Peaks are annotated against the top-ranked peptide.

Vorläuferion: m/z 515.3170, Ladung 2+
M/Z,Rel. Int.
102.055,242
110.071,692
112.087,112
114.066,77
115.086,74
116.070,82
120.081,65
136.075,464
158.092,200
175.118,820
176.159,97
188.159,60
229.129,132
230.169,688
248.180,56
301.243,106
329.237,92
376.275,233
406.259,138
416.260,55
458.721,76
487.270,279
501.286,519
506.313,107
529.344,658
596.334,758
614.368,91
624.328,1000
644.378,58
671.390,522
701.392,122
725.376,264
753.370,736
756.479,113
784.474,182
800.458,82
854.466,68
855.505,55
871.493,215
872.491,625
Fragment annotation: y(1) +R 175.12 | y(4) +GIA 416.26 | y(5) +L 529.34 | y(7) +GD 701.39 | b(1) +(tmt)-V 329.24 | b(3) +GD 501.29 | b(4) +L 614.37 | b(5) +G 671.39 | b(6) +I 784.47 | b(7) +A 855.51 | y(1)-NH3 158.09 | y(2)-NH3 229.13 | a(1) 301.24 | a(6) 756.48 | precursor-H2O++ 506.31 | R-NH3 immonium 112.09 | cleaved tag 230.17
Sequences that fit:
1. (tmt)-VGDLGIAR, 99%
Modifications: a TMT 6/10/11-plex tag on the N-terminus; Molecular formula: C42[13C]4H81N12[15N]O13; Calculated mass: 1028.6181 Da; Error: +1.3 ppm; Explained intensity: 42%; Backbone bonds with an ion: 6 of 7; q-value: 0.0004; Species: Nematostella vectensis; Order not shown by the fragments: G2-D3

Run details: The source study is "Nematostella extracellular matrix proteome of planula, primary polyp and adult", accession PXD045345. Taxonomy: Nematostella vectensis. Recorded for this sample: material: decellularized mesoglea (extracellular matrix). Proteins were subjected to digestion with trypsin. Acquisition was done on Q Exactive.